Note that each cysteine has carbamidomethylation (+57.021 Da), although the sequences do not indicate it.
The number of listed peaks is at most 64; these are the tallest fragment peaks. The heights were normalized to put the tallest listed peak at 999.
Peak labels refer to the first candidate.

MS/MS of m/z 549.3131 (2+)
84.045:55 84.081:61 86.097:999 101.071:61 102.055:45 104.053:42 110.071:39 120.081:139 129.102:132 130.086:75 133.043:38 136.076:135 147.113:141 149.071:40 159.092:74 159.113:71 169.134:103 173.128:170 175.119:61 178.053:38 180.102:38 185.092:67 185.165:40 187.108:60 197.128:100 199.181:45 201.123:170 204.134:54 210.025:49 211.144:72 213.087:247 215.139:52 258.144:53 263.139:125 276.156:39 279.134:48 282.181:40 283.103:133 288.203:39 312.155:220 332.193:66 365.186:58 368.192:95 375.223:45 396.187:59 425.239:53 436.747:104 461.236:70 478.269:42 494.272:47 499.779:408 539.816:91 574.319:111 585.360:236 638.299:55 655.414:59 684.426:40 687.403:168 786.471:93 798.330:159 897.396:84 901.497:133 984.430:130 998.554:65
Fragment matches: 147.113 y1, 204.134 y2, 332.193 y3, 461.236 y4, 574.319 y5, 687.403 y6, 786.471 y7, 901.497 y8, 998.554 y9, 499.779 y9++, 197.128 b2, 312.155 b3, 129.102 y1-H2O, 130.086 y1-NH3, 187.108 y2-NH3, 169.134 a2, 185.092 internal-PD-CO, 213.087 internal-PD, 425.239 internal-PDVL, 84.045 Imm-E-H2O, 84.081 Imm-K-NH3, 86.097 Imm-L/I, 101.071 Imm-Q, 102.055 Imm-E
Interpretation: VPDVLLEQGK
How sure: very strong
Could also be: none
Mods: none
Theoretical neutral mass: 1096.6128 Da
Precursor error: -1.1 ppm
Bonds covered: 9 of 9
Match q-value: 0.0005
Protein: Citrate synthase (PLOB_00007253, A0ABN8QJX9)
Location: 391-400
Organism: Porites lobata
Neutral mass: 1096.612 Da
Peptide ends: one end was not made by the enzyme
Residues the ladder does not order: none

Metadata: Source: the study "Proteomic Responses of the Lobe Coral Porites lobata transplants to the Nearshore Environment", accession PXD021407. Organism: Porites lobata. Sample conditions: material: coral fragment; extract: host S9 post-mitochondrial protein fraction, tryptic digest. Enzyme: trypsin. Peptides were fragmented with HCD and the spectra were recorded on Q Exactive.